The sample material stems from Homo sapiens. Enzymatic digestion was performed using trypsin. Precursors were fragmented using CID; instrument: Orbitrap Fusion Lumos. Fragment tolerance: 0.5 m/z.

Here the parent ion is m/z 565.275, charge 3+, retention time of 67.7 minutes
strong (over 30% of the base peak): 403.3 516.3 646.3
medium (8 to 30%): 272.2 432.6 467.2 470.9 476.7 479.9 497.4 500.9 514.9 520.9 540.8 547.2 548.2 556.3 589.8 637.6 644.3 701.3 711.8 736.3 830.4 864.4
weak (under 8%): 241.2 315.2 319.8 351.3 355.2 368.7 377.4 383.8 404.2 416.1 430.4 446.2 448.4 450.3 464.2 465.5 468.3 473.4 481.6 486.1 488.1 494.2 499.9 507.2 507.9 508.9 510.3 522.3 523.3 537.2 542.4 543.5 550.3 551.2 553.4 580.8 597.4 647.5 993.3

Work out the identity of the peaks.
272.2 y2+
403.3 y3+
516.3 y4+
644.3 y5+
701.3 y6+
351.3 y6++
830.4 y7+
479.9 y8++
510.3 b2+
736.3 b4+
864.4 b5+
432.6 b5++
993.3 b6+
497.4 b6++
589.8 b8++
646.3 b9++
470.9 y8-H2O++
448.4 b6-H3PO4++
476.7 b7-H3PO4++
540.8 b8-H3PO4++
597.4 b9-H3PO4++
315.2 a1+
711.8 b10++ or b11-H3PO4++
404.2 y3+ 13C

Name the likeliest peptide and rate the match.
[TMT6plex]-LS[Phospho]PEQEGQLMPR
Estimated probability: 0.99
Close rivals: n/a